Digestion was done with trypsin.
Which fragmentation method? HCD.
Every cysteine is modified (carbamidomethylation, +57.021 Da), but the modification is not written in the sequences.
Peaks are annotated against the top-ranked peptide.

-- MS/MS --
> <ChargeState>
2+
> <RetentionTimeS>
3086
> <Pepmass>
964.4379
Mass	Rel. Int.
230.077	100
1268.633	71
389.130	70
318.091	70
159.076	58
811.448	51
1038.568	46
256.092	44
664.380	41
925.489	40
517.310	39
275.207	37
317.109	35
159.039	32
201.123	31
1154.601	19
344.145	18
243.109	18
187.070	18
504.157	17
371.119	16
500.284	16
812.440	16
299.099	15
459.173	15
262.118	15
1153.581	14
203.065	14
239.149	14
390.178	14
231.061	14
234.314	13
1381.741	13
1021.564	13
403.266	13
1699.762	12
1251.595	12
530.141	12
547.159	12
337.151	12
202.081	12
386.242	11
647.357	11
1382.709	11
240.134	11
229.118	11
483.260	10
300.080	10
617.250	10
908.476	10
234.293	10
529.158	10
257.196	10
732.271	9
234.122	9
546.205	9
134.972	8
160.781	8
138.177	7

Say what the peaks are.
  275.207 y(2)
  403.266 y(3)
  517.310 y(4)
  664.380 y(5)
  811.448 y(6)
  925.489 y(7)
  1038.568 y(8)
  1153.581 y(9)
  1268.633 y(10)
  159.039 b(1)
  230.077 b(2)
  317.109 b(3)
  547.159 b(5)
  257.196 y(2)-H2O
  386.242 y(3)-NH3
  500.284 y(4)-NH3
  647.357 y(5)-NH3
  908.476 y(7)-NH3
  1021.564 y(8)-NH3
  1251.595 y(10)-NH3
  299.099 b(3)-H2O
  529.158 b(5)-H2O
  202.081 a(2)
  159.076 int. AS
  201.123 int. DL-CO
  203.065 int. SD
  229.118 int. DL
  231.061 int. DD
  234.122 int. NF-CO
  243.109 int. NQ
  262.118 int. NF
  300.080 int. SDD-H2O
  318.091 int. SDD
  344.145 int. DDL
  389.130 int. ASDD
  390.178 int. FNQ
  459.173 int. DDLD

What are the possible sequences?
[+43.0058]-DASDDLDDLNFFNQKK [99%]

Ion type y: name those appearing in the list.
y2, y3, y4, y5, y6, y7, y8, y9 and y10.

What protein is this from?
Eukaryotic translation initiation factor 2 subunit 2 (EIF2S2, P20042), residues 65 to 80.

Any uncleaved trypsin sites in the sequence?
1 missed: after K15.